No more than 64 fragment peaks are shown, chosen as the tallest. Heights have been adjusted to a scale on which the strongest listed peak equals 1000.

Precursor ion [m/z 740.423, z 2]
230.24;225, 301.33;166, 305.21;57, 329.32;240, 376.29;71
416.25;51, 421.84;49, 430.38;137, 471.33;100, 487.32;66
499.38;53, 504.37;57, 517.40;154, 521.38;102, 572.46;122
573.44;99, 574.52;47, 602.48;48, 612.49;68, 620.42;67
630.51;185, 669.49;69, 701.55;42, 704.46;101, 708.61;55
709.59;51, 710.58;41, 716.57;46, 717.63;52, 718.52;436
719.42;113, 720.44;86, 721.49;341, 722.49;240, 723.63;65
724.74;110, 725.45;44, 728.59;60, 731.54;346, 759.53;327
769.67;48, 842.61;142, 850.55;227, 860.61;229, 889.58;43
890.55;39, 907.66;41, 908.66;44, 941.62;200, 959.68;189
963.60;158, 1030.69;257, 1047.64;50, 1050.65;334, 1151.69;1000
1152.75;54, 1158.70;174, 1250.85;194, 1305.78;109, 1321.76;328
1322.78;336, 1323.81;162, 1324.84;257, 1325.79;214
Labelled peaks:
1151.69	y10
731.54	prec-H2O²⁺
721.49	y6
1050.65	y9
759.53	b5
1030.69	b8
329.32	b1
860.61	b6
850.55	y7
941.62	b7-H2O
959.68	b7
630.51	b4
1158.70	b9
301.33	a1
963.60	y8
517.40	b3
842.61	b6-H2O
430.38	b2
1305.78	b10
521.38	y4
704.46	y6-NH3
612.49	b4-H2O
620.42	y5
305.21	y2-NH3
504.37	y4-NH3
1152.75	y10 M+1
499.38	b3-H2O
602.48	a4
Shortlist: {"(tmt)-VTSLETVAQFR": "99%"}
Modified residues: a TMT 6/10/11-plex tag on the N-terminus | Calculated monoisotopic mass: 1478.8296 Da | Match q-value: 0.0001 | Species: Homo sapiens | Measured neutral mass: 1478.831 Da | Order not shown by the fragments: none

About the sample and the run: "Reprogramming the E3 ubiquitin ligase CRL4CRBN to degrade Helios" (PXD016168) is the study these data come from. The biological source of the sample is Homo sapiens. Recorded for this sample: run type: fraction series; strain: Jurkat; material: cells; health: T-cell acute lymphoblastic leukemia cell line; time: 4 hours; tmt channels: vehicle (DMSO) x3, ALV1 1 µM, ALV2 1 µM; fraction: 21. Digestion: trypsin. Spectra were recorded on Orbitrap Fusion Lumos using CID fragmentation. The fragment scans are low resolution (about ±0.5 m/z).